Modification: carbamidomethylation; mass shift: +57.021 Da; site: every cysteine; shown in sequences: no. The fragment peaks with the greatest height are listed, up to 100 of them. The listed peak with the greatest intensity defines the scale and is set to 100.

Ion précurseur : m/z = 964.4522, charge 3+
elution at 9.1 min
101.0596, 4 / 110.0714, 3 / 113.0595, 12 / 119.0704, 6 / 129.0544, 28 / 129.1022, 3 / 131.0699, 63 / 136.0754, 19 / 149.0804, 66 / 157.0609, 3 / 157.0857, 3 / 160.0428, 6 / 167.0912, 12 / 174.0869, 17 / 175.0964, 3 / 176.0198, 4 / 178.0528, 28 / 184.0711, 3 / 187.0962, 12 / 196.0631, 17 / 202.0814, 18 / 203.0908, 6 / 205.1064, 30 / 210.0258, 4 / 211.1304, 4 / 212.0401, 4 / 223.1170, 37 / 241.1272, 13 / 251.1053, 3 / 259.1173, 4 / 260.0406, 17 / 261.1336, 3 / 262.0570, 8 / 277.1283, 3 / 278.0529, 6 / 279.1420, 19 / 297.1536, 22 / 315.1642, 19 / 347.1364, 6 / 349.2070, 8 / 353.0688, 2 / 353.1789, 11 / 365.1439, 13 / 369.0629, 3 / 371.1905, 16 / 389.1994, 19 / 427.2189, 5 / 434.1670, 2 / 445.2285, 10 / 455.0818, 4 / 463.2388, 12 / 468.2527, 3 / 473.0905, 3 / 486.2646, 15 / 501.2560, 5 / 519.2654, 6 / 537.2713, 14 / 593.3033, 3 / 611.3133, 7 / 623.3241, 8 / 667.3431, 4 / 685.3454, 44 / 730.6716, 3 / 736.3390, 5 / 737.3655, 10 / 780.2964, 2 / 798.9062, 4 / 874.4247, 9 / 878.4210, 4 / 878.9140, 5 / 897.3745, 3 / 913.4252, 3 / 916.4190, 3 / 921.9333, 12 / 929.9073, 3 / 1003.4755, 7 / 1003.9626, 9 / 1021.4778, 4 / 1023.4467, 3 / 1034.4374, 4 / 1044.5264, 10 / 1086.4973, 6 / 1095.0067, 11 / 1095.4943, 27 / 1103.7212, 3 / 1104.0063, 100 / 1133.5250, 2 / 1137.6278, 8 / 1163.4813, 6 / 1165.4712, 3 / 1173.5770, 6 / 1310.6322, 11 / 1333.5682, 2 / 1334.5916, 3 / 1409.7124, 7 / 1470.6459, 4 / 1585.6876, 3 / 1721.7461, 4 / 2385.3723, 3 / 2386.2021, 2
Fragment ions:
* 349.21 = y3
* 486.26 = y4
* 623.32 = y5
* 737.37 = y6
* 874.42 = y7
* 1044.53 = y9
* 1173.58 = y10
* 1310.63 = y11
* 1409.71 = y12
* 878.42 = y15 2+
* 921.93 = y16 2+
* 1003.48 = y17 2+
* 1104.01 = y19 2+
* 685.35 = b5
* 129.10 = y1-H2O
* 468.25 = y4-H2O
* 913.43 = y16-NH3 2+
* 1095.01 = y19-H2O 2+
* 1095.49 = y19-NH3 2+
* 347.14 = int CSV
* 365.14 = int NSY
* 434.17 = int SCSV
* 110.07 = imm H
* 136.08 = imm Y
Candidate peptides:
* NWVERNSYSCSVVHEGLHNHHTTK, probability 0.99
PTMs: only the fixed ones
Chemical formula: C123H183N41O39S
Monoisotopic mass: 2890.3318 Da
Mass error: +1.0 ppm
Explained intensity: 32%
Backbone bonds with an ion: 13 of 23
Neutral mass: 2890.335 Da

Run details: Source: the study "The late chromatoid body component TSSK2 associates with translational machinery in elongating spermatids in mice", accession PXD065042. Taxon: Mus musculus. Sample conditions: strain: C57BL/6; material: testis lysate; treatment: anti-TSSK2 immunoprecipitation; extract: co-immunoprecipitation on Protein G beads. The sample was digested using trypsin. Recorded with HCD fragmentation (instrument: Q Exactive HF).